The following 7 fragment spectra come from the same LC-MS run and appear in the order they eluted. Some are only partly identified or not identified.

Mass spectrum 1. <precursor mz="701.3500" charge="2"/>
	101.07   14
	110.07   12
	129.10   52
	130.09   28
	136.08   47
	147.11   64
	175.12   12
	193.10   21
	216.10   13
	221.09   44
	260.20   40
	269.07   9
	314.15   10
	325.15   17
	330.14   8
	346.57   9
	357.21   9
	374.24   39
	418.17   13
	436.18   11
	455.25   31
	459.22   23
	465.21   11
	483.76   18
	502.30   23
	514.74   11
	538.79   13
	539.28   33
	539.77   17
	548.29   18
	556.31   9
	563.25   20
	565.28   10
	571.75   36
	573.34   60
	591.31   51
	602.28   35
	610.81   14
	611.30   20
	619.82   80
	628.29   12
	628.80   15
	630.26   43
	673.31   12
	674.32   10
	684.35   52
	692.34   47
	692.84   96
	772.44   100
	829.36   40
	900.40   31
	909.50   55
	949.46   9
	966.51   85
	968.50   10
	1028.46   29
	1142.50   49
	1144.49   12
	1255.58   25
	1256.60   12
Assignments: none
Rank 1: unidentified
Measured neutral mass: 1400.685 Da

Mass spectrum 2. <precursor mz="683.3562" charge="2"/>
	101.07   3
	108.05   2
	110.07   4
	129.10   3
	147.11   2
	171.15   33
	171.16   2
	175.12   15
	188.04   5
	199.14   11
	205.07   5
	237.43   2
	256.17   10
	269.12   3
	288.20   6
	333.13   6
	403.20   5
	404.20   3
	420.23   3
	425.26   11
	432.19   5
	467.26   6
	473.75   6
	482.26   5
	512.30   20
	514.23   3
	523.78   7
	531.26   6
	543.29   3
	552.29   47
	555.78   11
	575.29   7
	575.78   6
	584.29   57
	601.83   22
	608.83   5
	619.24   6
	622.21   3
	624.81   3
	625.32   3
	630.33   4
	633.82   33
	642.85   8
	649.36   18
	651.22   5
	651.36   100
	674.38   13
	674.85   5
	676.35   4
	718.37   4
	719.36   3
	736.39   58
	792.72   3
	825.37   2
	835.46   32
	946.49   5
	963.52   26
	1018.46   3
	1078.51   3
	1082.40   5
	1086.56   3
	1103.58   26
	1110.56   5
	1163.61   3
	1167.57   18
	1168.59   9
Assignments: none
Rank 1: unknown
Measured neutral mass: 1364.698 Da

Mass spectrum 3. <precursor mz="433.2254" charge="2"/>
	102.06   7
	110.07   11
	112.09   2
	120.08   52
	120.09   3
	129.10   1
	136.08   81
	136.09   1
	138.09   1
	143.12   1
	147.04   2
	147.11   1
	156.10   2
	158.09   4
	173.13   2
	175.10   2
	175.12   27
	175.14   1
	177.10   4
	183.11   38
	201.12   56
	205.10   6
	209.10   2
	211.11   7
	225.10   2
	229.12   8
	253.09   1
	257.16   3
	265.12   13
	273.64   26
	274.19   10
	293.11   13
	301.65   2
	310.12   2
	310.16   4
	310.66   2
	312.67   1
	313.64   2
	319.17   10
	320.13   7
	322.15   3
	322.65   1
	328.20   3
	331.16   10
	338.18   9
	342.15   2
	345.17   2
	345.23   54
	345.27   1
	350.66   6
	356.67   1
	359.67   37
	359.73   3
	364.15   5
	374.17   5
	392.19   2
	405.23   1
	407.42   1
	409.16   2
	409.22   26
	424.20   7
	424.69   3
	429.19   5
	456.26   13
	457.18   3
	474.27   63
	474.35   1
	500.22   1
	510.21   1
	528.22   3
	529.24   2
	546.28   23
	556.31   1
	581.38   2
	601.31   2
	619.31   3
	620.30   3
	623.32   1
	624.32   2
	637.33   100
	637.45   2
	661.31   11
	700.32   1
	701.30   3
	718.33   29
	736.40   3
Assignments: {"y1 +R": 175.12, "y2 +V": 274.19, "y3 +A": 345.23, "y4 +E": 474.27, "y5 +Y": 637.33, "y5²⁺": 319.17, "y6 +V": 736.40, "b2 +EV": 229.12, "y1-NH3": 158.09, "y2-NH3": 257.16, "y3-NH3": 328.20, "y4-H2O": 456.26, "y5-NH3": 620.30, "y5-H2O²⁺": 310.16, "b2-H2O": 211.11, "b3-H2O": 374.17, "a1": 102.06, "a2": 201.12, "int. YE-CO": 265.12, "int. YE": 293.11, "int. YEA": 364.15, "imm. R-NH3": 112.09, "imm. Y": 136.08}
Rank 1: EVYEAVR (prob. 98%)
PTMs: none
Theoretical neutral mass: 864.4341 Da
Bond coverage: 6 of 6
Measured neutral mass: 864.436 Da

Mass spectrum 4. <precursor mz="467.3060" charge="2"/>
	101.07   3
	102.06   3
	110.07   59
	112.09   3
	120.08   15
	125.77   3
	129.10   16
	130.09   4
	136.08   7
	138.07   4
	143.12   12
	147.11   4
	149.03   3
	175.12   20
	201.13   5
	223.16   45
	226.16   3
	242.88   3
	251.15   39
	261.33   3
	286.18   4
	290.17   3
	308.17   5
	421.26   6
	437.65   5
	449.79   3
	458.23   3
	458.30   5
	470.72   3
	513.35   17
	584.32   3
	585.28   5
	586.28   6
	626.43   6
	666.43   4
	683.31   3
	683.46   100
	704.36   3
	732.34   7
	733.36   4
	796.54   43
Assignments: {"y1 +K": 147.11, "y4 +LPR": 513.35, "y5 +K[Acetyl]": 683.46, "y6 +L": 796.54, "b2 +HL": 251.15, "b3 +K[Acetyl]": 421.26, "y1-H2O": 129.10, "y1-NH3": 130.09, "y2-NH3": 286.18, "y5-NH3": 666.43, "a2": 223.16, "p-H2O²⁺": 458.30, "imm. H": 110.07, "imm. R-NH3": 112.09, "imm. K(ac)": 143.12}
Rank 1: HLK[Acetyl]LPRK (prob. 75%); or anything else (prob. 25%)
Measured neutral mass: 932.597 Da

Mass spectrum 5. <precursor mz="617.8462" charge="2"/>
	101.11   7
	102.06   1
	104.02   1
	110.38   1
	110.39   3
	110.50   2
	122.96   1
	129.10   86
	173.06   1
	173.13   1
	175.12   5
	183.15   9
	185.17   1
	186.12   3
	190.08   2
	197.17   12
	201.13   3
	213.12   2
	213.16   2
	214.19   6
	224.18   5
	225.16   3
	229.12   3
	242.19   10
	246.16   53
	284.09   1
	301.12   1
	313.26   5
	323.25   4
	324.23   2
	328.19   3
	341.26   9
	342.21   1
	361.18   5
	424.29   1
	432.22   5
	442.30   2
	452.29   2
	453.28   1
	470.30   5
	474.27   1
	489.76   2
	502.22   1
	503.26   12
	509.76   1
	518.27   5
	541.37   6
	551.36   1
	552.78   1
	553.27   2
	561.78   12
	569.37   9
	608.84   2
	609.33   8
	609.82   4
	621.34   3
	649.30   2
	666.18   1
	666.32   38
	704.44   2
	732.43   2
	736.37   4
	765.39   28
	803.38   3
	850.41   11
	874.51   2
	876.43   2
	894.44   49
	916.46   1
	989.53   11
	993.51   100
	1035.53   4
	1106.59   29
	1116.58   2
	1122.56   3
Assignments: {"y1 +R": 175.12, "y6": 765.39, "y7 +E": 894.44, "y8 +V": 993.51, "y9 +I": 1106.59, "b2 +KI": 242.19, "b3 +V": 341.26, "b4 +E": 470.30, "y7-H2O": 876.43, "b2-H2O": 224.18, "b2-NH3": 225.16, "b3-H2O": 323.25, "b3-NH3": 324.23, "b4-H2O": 452.29, "b4-NH3": 453.28, "a1": 101.11, "a2": 214.19, "a3": 313.26, "a4": 442.30, "p-H2O²⁺": 608.84, "p-NH3²⁺": 609.33, "int. IV-CO": 185.17, "int. IV": 213.16, "int. VE": 229.12, "int. IVE": 342.21, "imm. E": 102.06}
Rank 1: KIVEFSNLER (prob. 70%); or anything else (prob. 30%)
Measured neutral mass: 1233.678 Da
Probably co-isolated: LSGKNDFIGER (2+), giving b2 201.13, y3 361.18, y4 474.27, y5 621.34, y6 736.37, y7 850.41, y9 1035.53, y10 1122.56

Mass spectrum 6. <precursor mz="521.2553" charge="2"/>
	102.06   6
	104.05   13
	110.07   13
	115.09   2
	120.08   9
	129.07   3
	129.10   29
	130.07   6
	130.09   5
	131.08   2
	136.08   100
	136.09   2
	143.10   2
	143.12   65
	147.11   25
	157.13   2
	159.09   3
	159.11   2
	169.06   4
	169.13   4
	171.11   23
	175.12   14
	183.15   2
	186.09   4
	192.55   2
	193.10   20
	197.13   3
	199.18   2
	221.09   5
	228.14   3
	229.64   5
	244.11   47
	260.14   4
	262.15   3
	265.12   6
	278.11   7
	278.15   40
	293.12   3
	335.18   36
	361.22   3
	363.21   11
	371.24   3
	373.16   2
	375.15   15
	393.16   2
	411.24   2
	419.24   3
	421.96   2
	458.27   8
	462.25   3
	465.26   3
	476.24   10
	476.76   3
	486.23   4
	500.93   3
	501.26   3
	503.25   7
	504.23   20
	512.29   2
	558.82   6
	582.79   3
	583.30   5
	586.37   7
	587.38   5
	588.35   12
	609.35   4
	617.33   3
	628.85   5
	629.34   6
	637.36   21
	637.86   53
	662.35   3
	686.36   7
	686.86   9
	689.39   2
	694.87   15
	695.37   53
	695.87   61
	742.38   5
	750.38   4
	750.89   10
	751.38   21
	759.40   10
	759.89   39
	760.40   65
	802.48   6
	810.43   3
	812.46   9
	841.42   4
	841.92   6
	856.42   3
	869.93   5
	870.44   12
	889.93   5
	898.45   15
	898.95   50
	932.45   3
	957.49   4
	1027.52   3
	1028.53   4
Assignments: none
Rank 1: no reliable match
Measured neutral mass: 1040.496 Da

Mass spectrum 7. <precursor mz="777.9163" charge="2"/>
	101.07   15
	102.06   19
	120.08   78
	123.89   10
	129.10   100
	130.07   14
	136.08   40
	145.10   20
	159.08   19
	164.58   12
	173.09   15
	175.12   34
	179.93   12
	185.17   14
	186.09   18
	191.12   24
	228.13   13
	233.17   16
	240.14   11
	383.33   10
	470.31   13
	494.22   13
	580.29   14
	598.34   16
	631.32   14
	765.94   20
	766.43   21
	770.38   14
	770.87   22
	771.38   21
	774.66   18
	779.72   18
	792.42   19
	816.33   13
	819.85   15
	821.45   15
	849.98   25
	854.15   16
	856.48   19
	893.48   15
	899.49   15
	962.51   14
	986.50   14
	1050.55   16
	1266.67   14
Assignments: none
Rank 1: unknown
Measured neutral mass: 1553.818 Da

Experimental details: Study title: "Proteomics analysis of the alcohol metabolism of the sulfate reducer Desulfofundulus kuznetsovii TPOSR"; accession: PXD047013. The sample originates from Desulfofundulus sp. TPOSR. The peptides result from digestion with trypsin. Fragmentation was carried out by HCD, with Orbitrap Exploris 480 as the instrument.